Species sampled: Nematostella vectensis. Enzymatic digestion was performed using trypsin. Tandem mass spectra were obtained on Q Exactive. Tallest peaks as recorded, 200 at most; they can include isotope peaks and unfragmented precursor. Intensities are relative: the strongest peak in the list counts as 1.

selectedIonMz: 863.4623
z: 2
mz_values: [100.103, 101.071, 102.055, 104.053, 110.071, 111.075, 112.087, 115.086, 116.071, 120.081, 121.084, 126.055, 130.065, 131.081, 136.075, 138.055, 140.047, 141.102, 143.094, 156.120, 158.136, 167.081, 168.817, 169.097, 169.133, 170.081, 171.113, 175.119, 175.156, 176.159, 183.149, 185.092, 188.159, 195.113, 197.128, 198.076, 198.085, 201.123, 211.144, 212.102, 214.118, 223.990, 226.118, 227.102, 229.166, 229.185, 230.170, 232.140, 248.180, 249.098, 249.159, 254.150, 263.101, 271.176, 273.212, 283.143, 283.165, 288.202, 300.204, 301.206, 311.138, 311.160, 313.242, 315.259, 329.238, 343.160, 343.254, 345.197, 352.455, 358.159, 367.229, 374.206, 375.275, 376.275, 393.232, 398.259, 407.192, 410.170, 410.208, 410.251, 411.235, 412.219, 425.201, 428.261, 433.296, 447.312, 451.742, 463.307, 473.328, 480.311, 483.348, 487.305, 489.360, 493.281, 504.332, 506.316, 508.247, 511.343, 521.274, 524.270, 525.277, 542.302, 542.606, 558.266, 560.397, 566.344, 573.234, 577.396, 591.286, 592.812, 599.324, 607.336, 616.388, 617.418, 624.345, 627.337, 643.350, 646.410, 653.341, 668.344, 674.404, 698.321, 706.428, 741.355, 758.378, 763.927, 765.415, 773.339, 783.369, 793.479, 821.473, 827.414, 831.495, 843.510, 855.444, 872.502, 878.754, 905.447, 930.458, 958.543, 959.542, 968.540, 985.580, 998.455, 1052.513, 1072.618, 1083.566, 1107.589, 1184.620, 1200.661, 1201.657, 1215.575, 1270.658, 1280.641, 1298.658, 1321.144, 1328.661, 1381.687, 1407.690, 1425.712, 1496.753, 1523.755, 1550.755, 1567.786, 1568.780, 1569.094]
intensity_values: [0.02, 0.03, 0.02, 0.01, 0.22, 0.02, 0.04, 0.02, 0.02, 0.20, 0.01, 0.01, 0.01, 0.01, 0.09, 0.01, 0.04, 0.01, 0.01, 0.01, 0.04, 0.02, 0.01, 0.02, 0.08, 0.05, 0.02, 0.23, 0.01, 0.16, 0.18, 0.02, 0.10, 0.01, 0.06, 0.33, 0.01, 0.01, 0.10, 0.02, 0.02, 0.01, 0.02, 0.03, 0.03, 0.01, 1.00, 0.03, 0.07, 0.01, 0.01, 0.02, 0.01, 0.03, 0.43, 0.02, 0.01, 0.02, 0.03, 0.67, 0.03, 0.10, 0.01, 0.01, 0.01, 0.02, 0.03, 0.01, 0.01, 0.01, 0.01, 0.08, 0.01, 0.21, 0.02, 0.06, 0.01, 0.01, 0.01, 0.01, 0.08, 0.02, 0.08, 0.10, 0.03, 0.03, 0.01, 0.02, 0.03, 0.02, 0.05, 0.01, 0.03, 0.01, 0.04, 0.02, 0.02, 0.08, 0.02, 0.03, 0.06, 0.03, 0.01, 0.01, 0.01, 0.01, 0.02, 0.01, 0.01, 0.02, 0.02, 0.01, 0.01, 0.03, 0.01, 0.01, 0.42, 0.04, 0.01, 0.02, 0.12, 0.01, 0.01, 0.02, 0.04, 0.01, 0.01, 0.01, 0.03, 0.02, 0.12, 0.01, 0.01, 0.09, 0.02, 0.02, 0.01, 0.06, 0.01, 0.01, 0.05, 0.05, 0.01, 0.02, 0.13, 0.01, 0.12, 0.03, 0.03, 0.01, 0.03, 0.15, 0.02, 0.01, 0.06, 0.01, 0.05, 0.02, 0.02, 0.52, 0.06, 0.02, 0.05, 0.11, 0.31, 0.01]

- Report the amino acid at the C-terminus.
  Arginine, symbol R.

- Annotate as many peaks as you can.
    175.12 y1
  232.14 y2
  428.26 y4
  542.30 y5
  643.35 y6
  758.38 y7
  905.45 y8
  1052.51 y9
  1215.58 y10
  1328.66 y11
  1425.71 y12
  301.21 b1
  398.26 b2
  511.34 b3
  674.40 b4
  821.47 b5
  968.54 b6
  1083.57 b7
  1184.62 b8
  1298.66 b9
  410.25 y4-H2O
  411.24 y4-NH3
  525.28 y5-NH3
  741.36 y7-NH3
  1407.69 y12-H2O
  1280.64 b9-H2O
  273.21 a1
  483.35 a3
  646.41 a4
  793.48 a5
  1270.66 a9
  169.13 internal-PV-CO
  183.15 internal-PI-CO
  197.13 internal-PV
  211.14 internal-PI
  212.10 internal-NP
  254.15 internal-PVG
  263.10 internal-FD
  283.14 internal-YF-CO
  311.14 internal-YF
  374.21 internal-PIY
  410.17 internal-FFD
  412.22 internal-TNPV
  521.27 internal-PIYF
  573.23 internal-YFFD
  668.34 internal-PIYFF
  783.37 internal-PIYFFD
  112.09 Imm-R-NH3
  120.08 Imm-F
  136.08 Imm-Y
  230.17 cleaved tag
  121.08 Imm-F iso1

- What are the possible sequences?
  [+229.1629]-APIYFFDTNPVGR (high, 99%)

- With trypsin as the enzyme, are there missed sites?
  Missed sites: 0.

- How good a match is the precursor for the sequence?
  Taking 863.4617 as the calculated m/z, the error equals +0.7 ppm.

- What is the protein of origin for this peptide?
  Uncharacterized protein (NEMVEDRAFT_v1g20166, A7SD35), residues 798 to 810.